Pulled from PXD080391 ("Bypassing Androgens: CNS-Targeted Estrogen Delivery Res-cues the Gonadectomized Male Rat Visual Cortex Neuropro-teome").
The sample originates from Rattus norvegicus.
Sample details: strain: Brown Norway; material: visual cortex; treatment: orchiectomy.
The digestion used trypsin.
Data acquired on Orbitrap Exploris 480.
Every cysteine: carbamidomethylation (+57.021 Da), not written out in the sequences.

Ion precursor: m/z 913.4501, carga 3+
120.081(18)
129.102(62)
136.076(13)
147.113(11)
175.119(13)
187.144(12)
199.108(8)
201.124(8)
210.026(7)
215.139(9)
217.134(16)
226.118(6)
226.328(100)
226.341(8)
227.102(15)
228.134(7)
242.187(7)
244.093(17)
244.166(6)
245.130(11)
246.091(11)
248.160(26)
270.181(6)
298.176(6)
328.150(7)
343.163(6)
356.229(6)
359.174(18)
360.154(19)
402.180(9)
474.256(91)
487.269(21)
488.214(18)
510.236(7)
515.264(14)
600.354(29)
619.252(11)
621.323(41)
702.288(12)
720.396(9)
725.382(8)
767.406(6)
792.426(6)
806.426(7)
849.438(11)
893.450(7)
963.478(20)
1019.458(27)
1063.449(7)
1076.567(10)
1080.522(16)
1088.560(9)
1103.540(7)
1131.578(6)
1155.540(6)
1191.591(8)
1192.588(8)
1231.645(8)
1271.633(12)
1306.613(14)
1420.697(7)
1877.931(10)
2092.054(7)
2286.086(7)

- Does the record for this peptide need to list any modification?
  No.

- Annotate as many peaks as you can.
  Imm-F (120.081), y1-H2O (129.102), y1 (147.113), b2 (242.187), y2 (248.160), int PET (328.150), int DLN (343.163), b3 (356.229), int NMI (359.174), int PFD (360.154), y4 (474.256), b4 (487.269), int PFDQ (488.214), b5 (600.354), int PFDQM (619.252), y5 (621.323), y6 (720.396), y7 (849.438), y8 (963.478), y9 (1076.567), y10 (1191.591), y10 13C (1192.588), y11 (1306.613)

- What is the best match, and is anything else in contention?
  IKNMIPFDQMTIDDLNEVFPETK (99%)

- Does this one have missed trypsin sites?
  1 missed, following K2.

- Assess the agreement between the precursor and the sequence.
  Referenced to the computed m/z of 913.4520, the error is -2.1 ppm.